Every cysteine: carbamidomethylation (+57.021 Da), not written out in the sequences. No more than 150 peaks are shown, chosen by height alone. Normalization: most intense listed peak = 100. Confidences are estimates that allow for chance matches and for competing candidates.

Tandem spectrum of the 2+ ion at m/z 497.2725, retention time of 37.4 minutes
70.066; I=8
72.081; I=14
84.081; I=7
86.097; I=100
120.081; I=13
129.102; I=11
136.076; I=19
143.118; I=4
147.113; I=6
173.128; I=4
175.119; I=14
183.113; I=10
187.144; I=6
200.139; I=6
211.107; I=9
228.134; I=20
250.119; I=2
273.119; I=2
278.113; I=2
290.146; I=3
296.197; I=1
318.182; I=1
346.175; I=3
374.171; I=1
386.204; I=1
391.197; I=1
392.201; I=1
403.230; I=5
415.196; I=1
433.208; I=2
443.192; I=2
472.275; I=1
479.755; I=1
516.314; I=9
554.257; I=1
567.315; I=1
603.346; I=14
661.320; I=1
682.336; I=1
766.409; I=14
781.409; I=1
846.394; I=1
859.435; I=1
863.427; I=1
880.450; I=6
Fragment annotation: 175.119 [y1 +R], 290.146 [y2 +D], 403.230 [y3 +L], 516.314 [y4 +L], 603.346 [y5 +S], 766.409 [y6 +Y], 880.450 [y7 +N], 228.134 [b2 +IN], 391.197 [b3 +Y], 273.119 [y2-NH3], 386.204 [y3-NH3], 863.427 [y7-NH3], 211.107 [b2-NH3], 374.171 [b3-NH3], 200.139 [a2], 250.119 [int. NY-CO], 278.113 [int. NY], 86.097 [L/I immonium], 136.076 [Y immonium]
Leading candidate: INYSLLDR
Confidence in the match: secure, 99%
Modifications: none
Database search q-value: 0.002
Precursor neutral mass: 992.530 Da

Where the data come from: The proteins had been digested by trypsin. Data acquired on Q Exactive HF.